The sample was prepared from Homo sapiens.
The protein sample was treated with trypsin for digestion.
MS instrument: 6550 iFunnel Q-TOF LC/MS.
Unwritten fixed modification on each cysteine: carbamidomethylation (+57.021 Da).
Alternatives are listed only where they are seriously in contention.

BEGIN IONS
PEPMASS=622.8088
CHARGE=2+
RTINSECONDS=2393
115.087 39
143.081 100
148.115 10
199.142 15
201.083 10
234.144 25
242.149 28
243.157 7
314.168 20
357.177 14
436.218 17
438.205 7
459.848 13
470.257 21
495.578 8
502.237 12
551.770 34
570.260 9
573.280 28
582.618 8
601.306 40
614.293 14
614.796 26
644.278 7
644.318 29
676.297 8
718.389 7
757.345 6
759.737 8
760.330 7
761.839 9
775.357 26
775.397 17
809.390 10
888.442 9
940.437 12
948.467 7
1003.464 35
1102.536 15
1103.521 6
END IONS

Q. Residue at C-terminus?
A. K, that is, lysine.

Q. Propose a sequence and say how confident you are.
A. (carb)-VVDLMAHMASK
Posterior probability: 0.85

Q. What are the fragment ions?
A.
115.09: a1
143.08: b1
234.14: y2
242.15: b2
357.18: b3
436.22: y4
470.26: b4
502.24: y9(2+)
551.77: y10(2+)
573.28: y5
601.31: b5
614.29: p-17(2+)
644.32: y6
757.35: y7-18
775.36: y7
809.39: b7
888.44: y8
940.44: b8
1003.46: y9
1102.54: y10

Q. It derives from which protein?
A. Glyceraldehyde-3-phosphate dehydrogenase (GAPDH, P04406), residues 324 to 334.

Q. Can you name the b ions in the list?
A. b1, b2, b3, b4, b5, b7 and b8.

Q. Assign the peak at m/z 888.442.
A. m/z 888.442 is due to y8, that is, the last 8 residues (LMAHMASK), charge 1+.